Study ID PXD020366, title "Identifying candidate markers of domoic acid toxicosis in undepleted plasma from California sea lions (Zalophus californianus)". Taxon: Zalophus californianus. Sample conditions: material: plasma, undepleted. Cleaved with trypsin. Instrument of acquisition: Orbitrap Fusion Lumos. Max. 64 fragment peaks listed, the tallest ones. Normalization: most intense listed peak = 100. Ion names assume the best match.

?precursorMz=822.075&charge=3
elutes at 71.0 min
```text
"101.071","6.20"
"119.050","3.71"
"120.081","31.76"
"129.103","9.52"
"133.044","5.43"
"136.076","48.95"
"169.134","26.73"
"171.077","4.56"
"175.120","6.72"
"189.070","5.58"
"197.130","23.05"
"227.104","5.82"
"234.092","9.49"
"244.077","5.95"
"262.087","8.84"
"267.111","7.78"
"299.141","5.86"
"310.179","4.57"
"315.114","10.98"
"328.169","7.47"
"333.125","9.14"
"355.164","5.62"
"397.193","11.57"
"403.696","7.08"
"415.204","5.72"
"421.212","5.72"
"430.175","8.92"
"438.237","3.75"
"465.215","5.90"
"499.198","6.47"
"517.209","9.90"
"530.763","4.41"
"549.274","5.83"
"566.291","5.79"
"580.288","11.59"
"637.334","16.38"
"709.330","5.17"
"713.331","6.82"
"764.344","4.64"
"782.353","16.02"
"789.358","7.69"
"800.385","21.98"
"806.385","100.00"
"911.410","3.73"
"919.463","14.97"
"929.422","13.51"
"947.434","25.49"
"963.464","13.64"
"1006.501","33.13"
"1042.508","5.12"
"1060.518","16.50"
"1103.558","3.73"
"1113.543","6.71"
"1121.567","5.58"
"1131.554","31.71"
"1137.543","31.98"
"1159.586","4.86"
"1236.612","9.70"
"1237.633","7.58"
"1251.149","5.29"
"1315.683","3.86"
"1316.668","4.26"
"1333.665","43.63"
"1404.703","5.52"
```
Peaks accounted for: y1 +R (175.12); y4 +QYN (580.29); y5 +E (709.33); y6 +P (806.39); y6++ (403.70); y7 +L (919.46); y8 +S (1006.50); y9 +M (1137.54); y10 +V (1236.61); y11 +P (1333.67); y12 +A (1404.70); b2 +EH (267.11); b3 +Y (430.18); b4 +S (517.21); b6 +PV (713.33); b8 +SF (947.43); b9 +L (1060.52); b9++ (530.76); b10 +A (1131.55); y6-NH3 (789.36); y20-NH3++ (1159.59); b4-H2O (499.20); b7-H2O (782.35); b8-H2O (929.42); b8-H2O++ (465.22); b9-H2O (1042.51); b10-H2O (1113.54); a10 (1103.56); int. PV-CO (169.13); int. PV (197.13); int. PE (227.10); int. PVM (328.17); int. PEQ (355.16); int. PVMS (415.20); imm Q (101.07); imm F (120.08); imm Y (136.08)
Likeliest peptide: EHYSPVSFLAPVMSLPEQYNR
Assignment confidence: probable
Protein match: Lipopolysaccharide-binding protein (LOC113937934, A0A6J2FBL2); Residues: 255-275; Precursor neutral mass: 2463.203 Da